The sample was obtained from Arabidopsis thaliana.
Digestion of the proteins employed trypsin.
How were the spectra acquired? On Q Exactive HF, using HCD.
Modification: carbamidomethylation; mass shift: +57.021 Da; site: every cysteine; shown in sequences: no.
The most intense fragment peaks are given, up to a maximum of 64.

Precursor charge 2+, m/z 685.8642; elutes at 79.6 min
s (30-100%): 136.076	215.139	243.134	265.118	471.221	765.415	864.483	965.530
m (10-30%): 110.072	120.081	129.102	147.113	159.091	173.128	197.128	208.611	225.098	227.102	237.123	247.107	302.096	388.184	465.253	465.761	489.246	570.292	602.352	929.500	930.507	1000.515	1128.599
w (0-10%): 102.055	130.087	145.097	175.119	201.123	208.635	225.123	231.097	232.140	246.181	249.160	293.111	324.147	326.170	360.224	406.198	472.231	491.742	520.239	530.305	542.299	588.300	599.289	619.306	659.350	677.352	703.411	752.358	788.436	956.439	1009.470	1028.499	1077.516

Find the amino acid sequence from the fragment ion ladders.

Since the precursor at m/z 685.8642 has charge 2+, its neutral mass is 1369.714 Da.

y series, C-terminal residue first, counted from water plus a proton (19.018):
y1 147.113: +128.095 = K
y2 246.181: +99.068 = V
y3 360.224: +114.043 = N
y5 602.352: +242.128 = perhaps E + L/I, or K + N (order unknown)
y6 765.415: +163.063 = Y
y7 864.483: +99.068 = V
y8 965.530: +101.047 = T
y9 1128.599: +163.069 = Y
MH+ - last y ion: 242.12 = perhaps E + L/I, or K + N (order unknown)

b ions: N-terminus first, starting mass one proton (1.007):
b2 243.134: +242.127 = perhaps E + L/I, or K + N (order unknown)
b3 406.198: +163.064 = Y

So far the sequence reads [gap 242.127]YTVY[gap 242.128]NVK, with masses in place of the unread parts.

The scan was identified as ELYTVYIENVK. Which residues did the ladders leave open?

242.127 = EL (calculated 242.127)
242.128 = IE (calculated 242.127)
Whole peptide: calculated 1369.713 Da, measured 1369.714.

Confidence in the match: 0.99
Ions assigned: 136.076 (imm(Y)), 765.415 (y6), 215.139 (a2), 243.134 (b2), 965.530 (y8), 864.483 (y7), 265.118 (internal YT), 1128.599 (y9), 129.102 (y1-H2O), 602.352 (y5), 147.113 (y1), 247.107 (internal YT-H2O), 237.123 (internal YT-CO), 173.128 (internal TV-CO), 388.184 (b3-H2O), 360.224 (y3), 102.055 (a1), 130.087 (y1-NH3), 225.123 (b2-H2O), 677.352 (prec-NH3^2), 201.123 (internal TV), 588.300 (b5-H2O), 406.198 (b3), 246.181 (y2), 520.239 (internal YIEN)